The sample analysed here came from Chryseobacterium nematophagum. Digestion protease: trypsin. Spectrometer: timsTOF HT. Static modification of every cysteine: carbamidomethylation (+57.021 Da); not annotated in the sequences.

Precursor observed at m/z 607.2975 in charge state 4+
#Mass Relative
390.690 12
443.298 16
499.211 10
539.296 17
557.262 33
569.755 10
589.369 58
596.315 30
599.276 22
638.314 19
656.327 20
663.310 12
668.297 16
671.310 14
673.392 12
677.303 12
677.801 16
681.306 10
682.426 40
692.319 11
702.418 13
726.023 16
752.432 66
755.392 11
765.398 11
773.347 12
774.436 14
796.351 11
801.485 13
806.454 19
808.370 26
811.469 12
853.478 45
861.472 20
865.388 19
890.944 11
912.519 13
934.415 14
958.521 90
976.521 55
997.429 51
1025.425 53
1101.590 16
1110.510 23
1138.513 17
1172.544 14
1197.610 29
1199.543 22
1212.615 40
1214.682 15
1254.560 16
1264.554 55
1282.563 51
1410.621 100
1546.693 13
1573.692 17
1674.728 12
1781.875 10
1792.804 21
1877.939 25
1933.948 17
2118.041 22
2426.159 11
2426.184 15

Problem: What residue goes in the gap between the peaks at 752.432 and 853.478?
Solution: Delta = 101.046; match: threonine (T) (residue mass 101.048).

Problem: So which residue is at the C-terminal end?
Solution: Lysine, i.e. K.

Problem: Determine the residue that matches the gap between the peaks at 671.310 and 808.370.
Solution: Observed 137.060, residue mass 137.059, matched to histidine (H).

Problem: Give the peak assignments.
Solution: y5 589.369, y6 752.432, y7 853.478, b7 671.310, b8 808.370, b9 865.388, b10 1025.425, b11 1138.513, b11 2+ 569.755, b13 1282.563, b14 2+ 677.303, b15 1410.621, b16 1573.692, b17 1674.728, b13-H2O 1264.554, b14-H2O 2+ 668.297, a10 997.429, a11 1110.510, a13 1254.560, p 2426.159, b14 2+ M+1 677.801

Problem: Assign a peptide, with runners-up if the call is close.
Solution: VGGDRDAHGCIGSAGYTYSQVKK 0.99

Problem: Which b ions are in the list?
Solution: b7, b8, b9, b10, b11, b13, b14, b15, b16 and b17.

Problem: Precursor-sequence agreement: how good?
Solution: m/z (calc) = 607.2934; error = +6.8 ppm.

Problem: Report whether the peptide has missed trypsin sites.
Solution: The enzyme failed to cut after R5 and K22, giving a count of 2.

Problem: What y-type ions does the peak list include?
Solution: y5, y6 and y7.